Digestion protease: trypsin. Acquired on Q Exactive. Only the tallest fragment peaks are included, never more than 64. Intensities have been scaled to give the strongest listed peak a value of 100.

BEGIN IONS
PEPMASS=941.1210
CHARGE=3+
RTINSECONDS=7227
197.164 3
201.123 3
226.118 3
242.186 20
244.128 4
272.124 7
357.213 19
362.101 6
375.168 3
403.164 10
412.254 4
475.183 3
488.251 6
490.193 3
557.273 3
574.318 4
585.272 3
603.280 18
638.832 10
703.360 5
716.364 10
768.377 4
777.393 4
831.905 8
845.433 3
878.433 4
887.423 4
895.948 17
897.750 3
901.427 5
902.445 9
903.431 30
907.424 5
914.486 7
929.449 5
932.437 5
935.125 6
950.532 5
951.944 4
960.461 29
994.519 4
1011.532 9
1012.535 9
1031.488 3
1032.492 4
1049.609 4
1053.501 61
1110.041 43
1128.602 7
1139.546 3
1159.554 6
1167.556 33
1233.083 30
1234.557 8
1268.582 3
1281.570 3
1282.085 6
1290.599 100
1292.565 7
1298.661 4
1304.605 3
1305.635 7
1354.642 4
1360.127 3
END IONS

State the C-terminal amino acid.
It is arginine (R).

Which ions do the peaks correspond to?
- y6, 777.393
- y7, 878.433
- y9++, 574.318
- y10++, 638.832
- y11++, 703.360
- y13++, 831.905
- y14++, 895.948
- y15++, 960.461
- y16++, 1053.501
- y17++, 1110.041
- y18++, 1167.556
- y19++, 1233.083
- y20++, 1290.599
- y21++, 1354.642
- y21+++, 903.431
- b2, 242.186
- b3, 357.213
- b4, 488.251
- b5, 603.280
- b6, 716.364
- b7, 902.445
- b8, 1031.488
- b9, 1159.554
- y14-NH3++, 887.423
- y15-NH3++, 951.944
- y20-H2O++, 1281.570
- y20-NH3++, 1282.085
- b5-H2O, 585.272
- precursor-H2O+++, 935.125
- int KD, 244.128
- int DMD, 362.101
- int KDM, 375.168
- int DMDL, 475.183
- int KDMD, 490.193
- int LWEQ, 557.273
- b8 isotope, 1032.492

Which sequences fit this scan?
IKDMDLWEQQEEERITTMQLER, probability 99%